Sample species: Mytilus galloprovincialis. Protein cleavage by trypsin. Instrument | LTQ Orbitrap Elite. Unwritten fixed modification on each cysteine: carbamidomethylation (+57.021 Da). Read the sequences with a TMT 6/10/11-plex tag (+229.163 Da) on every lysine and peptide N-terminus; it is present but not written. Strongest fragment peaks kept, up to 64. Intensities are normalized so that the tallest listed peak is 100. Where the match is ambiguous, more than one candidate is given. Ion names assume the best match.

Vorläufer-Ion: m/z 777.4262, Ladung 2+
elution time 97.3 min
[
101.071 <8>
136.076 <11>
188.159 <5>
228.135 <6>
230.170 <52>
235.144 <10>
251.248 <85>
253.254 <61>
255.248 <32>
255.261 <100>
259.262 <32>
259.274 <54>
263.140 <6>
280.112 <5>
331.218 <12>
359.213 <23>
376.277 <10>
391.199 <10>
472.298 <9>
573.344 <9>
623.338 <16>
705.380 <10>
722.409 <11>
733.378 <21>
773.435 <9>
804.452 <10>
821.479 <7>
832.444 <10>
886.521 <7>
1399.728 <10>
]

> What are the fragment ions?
{"376.277": "y1 +K", "623.338": "y3 +CS", "722.409": "y4 +V", "821.479": "y5 +V", "359.213": "b1 +E", "472.298": "b2 +L", "573.344": "b3 +T", "733.378": "b4 +C", "832.444": "b5 +V", "705.380": "y4-17", "804.452": "y5-17", "331.218": "a1", "230.170": "cleaved tag"}

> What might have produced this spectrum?
ELTCVVCSK 0.99

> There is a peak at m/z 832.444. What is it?
m/z: 832.444 | Ion: b5 | Description: the first 5 residues (ELTCV), charge 1+

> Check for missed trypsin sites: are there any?
No site was missed.

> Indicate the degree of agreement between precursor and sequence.
From the calculated m/z, 777.4252, an error of +1.3 ppm follows.